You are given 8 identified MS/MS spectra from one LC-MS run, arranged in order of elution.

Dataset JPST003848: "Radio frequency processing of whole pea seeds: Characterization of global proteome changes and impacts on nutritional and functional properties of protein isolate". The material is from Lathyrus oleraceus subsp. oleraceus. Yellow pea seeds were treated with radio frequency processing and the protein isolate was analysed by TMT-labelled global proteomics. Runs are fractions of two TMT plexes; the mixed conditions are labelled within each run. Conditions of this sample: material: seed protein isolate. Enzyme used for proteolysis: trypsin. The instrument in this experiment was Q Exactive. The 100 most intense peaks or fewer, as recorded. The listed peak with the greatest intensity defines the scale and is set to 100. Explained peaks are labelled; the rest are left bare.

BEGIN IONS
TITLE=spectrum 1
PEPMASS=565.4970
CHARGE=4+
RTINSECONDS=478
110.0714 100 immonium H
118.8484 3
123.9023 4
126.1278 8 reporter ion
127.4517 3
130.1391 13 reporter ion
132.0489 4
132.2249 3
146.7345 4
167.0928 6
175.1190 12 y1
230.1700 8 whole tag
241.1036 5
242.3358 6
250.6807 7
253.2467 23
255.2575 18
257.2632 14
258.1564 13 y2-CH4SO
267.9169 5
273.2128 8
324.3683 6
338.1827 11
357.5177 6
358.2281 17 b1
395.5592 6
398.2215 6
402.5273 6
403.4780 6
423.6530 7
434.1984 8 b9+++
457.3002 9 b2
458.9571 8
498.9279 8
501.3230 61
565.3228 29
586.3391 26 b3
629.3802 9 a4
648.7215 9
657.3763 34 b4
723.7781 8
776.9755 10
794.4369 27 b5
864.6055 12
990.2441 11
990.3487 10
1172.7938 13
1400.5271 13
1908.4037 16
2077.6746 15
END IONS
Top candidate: [+229.1629]-QVEAHHYC[+45.9877]GHQNEEM[+15.9949]R
How sure: strong

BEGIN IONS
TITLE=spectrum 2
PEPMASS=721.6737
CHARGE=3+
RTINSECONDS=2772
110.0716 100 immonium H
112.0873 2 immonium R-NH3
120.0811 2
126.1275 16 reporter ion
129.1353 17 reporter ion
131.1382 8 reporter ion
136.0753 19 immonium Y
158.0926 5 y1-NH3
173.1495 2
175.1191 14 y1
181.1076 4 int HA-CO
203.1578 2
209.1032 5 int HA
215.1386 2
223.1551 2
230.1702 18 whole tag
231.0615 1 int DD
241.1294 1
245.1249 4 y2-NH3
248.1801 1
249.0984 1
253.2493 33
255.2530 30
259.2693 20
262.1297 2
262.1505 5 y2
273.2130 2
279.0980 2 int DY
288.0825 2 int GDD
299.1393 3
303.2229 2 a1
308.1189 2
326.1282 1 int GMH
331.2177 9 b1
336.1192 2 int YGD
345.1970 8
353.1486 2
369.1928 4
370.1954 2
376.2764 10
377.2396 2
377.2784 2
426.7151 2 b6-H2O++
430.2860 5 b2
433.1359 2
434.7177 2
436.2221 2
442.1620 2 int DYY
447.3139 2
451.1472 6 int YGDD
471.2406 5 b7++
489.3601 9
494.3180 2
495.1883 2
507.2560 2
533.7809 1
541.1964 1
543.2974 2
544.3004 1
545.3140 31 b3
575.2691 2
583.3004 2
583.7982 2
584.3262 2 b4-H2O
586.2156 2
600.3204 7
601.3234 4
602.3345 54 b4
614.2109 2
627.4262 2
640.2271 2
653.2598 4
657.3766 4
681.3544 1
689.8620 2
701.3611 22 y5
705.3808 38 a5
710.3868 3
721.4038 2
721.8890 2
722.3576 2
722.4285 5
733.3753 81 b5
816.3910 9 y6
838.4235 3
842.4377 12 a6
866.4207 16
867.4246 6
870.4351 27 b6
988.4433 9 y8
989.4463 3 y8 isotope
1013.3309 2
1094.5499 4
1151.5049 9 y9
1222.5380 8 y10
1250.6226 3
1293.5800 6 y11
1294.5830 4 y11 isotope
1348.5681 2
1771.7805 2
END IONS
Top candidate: (tmt)-TVDGMHAAYGDDYYISR
How sure: very strong

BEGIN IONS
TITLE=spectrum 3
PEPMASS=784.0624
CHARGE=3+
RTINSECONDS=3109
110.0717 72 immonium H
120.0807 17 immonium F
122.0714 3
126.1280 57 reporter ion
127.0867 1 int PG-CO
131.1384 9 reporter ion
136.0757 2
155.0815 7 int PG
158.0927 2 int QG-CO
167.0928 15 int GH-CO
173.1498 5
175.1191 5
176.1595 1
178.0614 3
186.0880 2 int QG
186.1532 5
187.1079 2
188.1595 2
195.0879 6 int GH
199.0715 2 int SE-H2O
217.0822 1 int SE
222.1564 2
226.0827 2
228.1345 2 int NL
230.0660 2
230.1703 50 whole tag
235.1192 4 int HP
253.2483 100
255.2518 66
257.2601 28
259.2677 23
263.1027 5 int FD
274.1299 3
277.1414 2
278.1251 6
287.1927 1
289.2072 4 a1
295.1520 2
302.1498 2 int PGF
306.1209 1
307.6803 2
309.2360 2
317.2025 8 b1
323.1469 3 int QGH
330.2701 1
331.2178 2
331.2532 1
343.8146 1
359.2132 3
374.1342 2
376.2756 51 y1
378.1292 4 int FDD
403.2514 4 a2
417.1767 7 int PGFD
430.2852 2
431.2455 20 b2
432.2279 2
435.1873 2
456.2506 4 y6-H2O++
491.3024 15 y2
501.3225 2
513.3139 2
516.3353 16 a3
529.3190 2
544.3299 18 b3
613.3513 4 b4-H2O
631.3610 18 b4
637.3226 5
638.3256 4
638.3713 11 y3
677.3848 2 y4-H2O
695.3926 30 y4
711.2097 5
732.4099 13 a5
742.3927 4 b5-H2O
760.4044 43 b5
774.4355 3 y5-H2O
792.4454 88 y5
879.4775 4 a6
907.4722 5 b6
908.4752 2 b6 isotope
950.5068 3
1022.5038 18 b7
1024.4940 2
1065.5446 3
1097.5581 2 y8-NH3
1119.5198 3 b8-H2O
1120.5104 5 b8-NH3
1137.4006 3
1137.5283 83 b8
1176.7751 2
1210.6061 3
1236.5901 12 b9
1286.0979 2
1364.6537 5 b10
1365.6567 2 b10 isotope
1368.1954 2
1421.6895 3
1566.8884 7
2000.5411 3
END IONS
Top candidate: (tmt)-SNLSEFDDVQGHPGFDK(tmt)
How sure: very strong

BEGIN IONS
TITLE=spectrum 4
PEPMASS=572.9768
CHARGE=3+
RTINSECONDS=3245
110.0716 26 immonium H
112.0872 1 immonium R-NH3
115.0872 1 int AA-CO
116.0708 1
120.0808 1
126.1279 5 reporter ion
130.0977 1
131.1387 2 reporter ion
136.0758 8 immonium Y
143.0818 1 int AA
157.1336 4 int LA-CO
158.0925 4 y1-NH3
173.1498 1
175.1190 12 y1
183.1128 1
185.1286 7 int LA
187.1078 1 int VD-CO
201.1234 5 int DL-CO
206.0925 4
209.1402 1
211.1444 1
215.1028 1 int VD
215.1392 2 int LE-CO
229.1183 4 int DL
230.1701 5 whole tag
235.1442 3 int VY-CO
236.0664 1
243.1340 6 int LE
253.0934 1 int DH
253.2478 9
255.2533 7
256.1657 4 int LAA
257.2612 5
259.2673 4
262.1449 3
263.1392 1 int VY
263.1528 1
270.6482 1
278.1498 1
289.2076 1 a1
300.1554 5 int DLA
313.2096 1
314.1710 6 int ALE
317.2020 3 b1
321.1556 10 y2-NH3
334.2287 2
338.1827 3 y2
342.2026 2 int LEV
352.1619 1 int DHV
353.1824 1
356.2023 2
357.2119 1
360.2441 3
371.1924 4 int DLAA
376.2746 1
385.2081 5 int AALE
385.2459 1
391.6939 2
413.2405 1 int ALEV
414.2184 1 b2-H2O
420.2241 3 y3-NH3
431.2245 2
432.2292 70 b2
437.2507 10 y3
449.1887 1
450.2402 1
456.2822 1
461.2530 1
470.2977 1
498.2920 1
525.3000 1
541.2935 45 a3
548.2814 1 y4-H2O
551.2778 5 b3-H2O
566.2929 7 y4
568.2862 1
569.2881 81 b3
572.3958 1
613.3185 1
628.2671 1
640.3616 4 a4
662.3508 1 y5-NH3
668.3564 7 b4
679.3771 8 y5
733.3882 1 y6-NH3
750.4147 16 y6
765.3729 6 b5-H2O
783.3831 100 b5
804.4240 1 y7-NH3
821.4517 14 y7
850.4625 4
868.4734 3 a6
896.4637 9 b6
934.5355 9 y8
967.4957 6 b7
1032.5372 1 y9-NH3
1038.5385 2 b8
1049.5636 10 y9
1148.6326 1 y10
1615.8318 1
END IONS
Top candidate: (tmt)-SDHVDLAALEVYR
How sure: very strong

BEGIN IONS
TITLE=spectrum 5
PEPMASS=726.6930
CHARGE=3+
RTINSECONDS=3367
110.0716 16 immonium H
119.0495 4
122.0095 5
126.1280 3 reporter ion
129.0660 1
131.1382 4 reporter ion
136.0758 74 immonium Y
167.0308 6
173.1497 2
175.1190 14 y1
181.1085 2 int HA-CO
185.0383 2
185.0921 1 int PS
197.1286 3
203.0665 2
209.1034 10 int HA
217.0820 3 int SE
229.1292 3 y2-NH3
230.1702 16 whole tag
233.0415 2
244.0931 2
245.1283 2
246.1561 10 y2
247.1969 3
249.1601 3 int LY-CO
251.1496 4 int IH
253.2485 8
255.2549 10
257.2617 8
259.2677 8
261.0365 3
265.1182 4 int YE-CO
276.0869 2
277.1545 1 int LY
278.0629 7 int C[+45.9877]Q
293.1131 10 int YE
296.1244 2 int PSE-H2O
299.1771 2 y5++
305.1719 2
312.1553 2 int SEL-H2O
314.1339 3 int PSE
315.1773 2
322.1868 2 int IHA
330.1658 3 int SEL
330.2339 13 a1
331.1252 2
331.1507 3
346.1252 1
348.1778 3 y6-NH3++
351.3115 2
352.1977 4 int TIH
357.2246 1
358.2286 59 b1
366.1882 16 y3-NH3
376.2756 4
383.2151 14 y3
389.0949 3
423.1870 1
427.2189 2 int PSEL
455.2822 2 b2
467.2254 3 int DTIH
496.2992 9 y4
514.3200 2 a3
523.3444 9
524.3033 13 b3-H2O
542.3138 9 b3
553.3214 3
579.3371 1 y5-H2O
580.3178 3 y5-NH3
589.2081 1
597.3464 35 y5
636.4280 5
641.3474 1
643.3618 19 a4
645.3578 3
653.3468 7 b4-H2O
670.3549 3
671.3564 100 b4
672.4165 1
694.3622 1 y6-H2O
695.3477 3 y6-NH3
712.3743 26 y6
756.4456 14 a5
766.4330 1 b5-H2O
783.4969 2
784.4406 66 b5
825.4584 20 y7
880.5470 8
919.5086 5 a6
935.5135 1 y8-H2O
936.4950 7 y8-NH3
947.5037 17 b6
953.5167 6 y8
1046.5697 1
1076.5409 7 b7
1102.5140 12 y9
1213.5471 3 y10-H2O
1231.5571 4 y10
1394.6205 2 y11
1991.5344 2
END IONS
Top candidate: [+229.1629]-QPSELYEC[+45.9877]QLDTIHAR
How sure: strong

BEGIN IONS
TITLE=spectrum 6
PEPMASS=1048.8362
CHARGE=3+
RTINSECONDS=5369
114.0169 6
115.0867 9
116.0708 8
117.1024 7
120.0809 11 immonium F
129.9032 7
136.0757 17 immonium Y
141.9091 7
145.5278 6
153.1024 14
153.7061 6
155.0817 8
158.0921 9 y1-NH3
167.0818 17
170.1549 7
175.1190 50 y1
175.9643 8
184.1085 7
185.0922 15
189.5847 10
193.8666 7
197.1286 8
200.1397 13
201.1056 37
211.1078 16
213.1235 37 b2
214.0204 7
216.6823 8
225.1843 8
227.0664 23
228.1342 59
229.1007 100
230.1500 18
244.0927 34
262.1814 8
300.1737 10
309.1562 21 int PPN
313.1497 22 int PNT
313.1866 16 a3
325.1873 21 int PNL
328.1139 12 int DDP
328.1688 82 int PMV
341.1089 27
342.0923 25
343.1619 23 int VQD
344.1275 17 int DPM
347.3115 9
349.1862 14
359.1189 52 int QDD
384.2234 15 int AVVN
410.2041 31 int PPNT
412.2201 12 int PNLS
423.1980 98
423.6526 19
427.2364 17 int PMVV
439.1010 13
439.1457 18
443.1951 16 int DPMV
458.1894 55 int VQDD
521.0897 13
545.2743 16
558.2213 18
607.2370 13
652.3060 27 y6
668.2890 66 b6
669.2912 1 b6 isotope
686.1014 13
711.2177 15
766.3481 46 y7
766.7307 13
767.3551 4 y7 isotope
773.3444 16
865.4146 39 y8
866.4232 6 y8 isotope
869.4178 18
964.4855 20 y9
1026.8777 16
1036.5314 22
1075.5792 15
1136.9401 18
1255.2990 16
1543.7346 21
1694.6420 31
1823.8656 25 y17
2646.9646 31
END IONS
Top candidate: (ac)-AVQDDPMVVPNLSPPNTYEAVVNGGTFDR
How sure: strong

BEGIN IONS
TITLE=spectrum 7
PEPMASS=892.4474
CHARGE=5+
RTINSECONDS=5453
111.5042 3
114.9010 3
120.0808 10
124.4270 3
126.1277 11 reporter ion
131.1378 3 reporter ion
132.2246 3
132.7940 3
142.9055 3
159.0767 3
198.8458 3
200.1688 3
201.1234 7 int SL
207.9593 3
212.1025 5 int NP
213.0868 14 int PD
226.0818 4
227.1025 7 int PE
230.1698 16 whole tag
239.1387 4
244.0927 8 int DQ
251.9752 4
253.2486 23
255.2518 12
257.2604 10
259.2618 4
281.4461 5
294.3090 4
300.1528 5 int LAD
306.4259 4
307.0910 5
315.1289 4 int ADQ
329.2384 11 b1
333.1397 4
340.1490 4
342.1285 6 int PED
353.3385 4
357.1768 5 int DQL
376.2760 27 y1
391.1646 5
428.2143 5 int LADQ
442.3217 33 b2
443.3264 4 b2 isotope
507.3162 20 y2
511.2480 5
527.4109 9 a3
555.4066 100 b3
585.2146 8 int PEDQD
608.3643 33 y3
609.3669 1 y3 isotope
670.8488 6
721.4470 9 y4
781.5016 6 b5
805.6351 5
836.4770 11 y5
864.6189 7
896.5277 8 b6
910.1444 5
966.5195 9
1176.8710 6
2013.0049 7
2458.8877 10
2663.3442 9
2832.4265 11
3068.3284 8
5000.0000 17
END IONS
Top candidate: (tmt)-VLIPEDQDNSVSLADQLENPDITSEDAQNLEDLTMK(tmt)
How sure: strong

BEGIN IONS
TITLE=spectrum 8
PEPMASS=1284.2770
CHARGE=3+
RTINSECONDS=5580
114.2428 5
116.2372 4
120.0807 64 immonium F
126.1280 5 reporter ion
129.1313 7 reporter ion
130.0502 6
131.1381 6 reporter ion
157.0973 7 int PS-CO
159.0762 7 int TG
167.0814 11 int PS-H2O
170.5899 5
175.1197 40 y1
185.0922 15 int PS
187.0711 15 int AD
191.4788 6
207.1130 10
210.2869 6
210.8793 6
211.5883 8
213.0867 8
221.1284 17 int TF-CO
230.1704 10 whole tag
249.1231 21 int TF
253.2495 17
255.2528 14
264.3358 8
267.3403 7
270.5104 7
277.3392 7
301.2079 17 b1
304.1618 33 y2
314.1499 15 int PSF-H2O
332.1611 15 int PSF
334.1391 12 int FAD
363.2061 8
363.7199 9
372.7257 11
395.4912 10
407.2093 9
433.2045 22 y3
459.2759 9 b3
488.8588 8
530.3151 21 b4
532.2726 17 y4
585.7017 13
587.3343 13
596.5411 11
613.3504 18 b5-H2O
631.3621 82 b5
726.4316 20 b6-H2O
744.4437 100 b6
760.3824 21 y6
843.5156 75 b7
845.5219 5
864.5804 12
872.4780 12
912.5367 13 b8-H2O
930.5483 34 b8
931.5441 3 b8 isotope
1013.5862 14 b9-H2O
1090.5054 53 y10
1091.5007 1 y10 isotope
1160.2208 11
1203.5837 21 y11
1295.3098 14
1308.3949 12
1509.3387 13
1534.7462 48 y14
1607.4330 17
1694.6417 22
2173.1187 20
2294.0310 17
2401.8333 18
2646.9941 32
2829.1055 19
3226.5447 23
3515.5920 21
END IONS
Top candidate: (tmt)-ATGATLVSTFADMEGEETFEPSFLGSADEVVEER
How sure: strong